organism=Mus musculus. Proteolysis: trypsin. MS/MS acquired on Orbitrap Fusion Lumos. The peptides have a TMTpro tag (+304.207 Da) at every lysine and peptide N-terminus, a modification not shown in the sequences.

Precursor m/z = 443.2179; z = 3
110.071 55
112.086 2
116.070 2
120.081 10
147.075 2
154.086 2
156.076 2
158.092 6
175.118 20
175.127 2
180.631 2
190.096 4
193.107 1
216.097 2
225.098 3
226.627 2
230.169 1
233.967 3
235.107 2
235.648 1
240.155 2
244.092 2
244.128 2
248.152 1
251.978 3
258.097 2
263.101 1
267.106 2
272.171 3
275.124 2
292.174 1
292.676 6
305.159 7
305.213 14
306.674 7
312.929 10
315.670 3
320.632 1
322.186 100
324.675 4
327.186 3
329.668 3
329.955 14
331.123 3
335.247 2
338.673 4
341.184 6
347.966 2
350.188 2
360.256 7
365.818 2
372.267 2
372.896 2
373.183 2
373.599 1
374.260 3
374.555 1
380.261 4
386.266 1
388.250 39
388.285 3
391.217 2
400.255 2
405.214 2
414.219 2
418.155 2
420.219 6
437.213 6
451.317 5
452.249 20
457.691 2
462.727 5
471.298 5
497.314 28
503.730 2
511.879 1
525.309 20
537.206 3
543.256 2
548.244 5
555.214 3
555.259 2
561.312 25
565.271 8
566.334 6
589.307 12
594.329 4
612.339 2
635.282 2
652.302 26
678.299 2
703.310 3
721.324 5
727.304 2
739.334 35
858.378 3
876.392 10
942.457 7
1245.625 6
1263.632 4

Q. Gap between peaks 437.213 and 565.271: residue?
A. Subtraction gives 128.058, which matches the residue mass of glutamine (Q) (128.059).

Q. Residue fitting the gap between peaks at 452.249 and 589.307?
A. Peak-to-peak difference 137.058; matches histidine (H), residue mass 137.059.

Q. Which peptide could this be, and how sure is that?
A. M[+15.9949]HSSQDFR
Confidence: very strong, 99%

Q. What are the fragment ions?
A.
m/z 110.071: imm. H
m/z 112.086: imm. R-NH3
m/z 120.081: imm. F
m/z 158.092: y1-NH3
m/z 175.118: y1
m/z 216.097: SQ internal
m/z 225.098: HS internal
m/z 235.107: DF-CO internal
m/z 244.092: QD internal
m/z 263.101: DF internal
m/z 305.159: y2-NH3
m/z 305.213: whole tag
m/z 322.186: y2
m/z 329.668: b3-H2O++
m/z 331.123: SQD internal
m/z 338.673: b3++
m/z 373.183: b4-H2O++
m/z 418.155: SSQD internal
m/z 437.213: y3
m/z 452.249: b1
m/z 503.730: b6++
m/z 525.309: b2-CH4SO
m/z 548.244: y4-NH3
m/z 561.312: a2
m/z 565.271: y4
m/z 589.307: b2
m/z 612.339: b3-CH4SO
m/z 635.282: y5-NH3
m/z 652.302: y5
m/z 721.324: y6-H2O
m/z 739.334: y6
m/z 858.378: y7-H2O
m/z 876.392: y7
m/z 942.457: b6-CH4SO

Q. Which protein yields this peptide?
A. Protein CEBPZOS (Cebpzos, Q8BTE5), residues 34 to 41.